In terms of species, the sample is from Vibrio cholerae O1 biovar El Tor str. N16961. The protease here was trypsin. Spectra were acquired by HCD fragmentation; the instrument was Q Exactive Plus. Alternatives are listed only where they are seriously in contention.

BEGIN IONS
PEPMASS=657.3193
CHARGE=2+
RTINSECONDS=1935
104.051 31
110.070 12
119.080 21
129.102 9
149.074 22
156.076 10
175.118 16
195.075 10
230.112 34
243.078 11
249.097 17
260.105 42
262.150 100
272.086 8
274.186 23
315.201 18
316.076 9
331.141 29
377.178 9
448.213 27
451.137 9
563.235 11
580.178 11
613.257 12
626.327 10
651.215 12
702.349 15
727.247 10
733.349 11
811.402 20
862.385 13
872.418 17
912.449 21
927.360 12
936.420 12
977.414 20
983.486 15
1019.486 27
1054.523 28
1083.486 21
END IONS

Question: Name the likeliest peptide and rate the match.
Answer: MQAATGQLQQTH
ID confidence: 99%

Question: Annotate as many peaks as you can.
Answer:
Imm-M 104.051
Imm-H 110.070
y1 156.076
int. ATG 230.112
b2-NH3 243.078
b2 260.105
b3 331.141
y8-NH3 2+ 448.213
y5 626.327
y7 811.402
y8 912.449
y9 983.486
y10 1054.523

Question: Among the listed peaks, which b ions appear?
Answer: b2 and b3.

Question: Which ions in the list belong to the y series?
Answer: y1, y5, y7, y8, y9 and y10.

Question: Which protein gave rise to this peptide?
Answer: Large ribosomal subunit protein uL29 (rpmC, Q9KNZ2), residues 30 to 41.

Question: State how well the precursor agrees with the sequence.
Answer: The error is +3.5 ppm, given a calculated m/z of 657.3170.